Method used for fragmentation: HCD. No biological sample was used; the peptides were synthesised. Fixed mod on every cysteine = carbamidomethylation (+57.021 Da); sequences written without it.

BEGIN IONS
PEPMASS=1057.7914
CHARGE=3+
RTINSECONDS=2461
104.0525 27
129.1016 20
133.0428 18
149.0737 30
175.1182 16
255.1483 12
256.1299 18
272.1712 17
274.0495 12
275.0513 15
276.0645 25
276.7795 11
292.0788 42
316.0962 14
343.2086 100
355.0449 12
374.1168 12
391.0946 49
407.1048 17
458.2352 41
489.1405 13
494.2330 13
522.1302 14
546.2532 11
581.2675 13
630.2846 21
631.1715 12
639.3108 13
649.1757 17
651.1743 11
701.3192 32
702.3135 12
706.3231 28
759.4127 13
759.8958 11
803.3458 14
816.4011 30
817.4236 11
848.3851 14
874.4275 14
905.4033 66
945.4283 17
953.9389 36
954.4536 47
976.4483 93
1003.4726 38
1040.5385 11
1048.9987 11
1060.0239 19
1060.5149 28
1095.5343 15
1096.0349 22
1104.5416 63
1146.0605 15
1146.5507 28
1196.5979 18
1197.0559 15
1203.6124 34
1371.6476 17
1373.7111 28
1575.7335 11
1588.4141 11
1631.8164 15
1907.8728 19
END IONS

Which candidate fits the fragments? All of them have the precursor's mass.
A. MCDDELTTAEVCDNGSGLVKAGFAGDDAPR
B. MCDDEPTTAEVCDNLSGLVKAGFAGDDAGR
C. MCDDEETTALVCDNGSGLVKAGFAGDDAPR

C (MCDDEETTALVCDNGSGLVKAGFAGDDAPR).

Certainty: near certain
Ion assignments: 104.05 immonium M, 133.04 immonium C(cam), 175.12 y1, 255.15 y2-NH3, 272.17 y2, 276.06 internal-CD, 292.08 b2, 343.21 y3, 374.12 internal-DEE, 391.09 internal-CDD, 407.10 b3, 458.24 y4, 522.13 b4, 630.28 y6, 651.17 b5, 701.32 y7, 816.40 y17 2+, 848.39 y8, 905.40 y9, 945.43 y19-NH3 2+, 953.94 y19 2+, 976.45 y10, 1003.47 y20 2+, 1060.02 y21 2+, 1095.53 y22 2+, 1096.03 y22 2+ M+1, 1104.54 y11, 1146.06 y23 2+, 1203.61 y12, 1373.71 y14, 1631.82 y17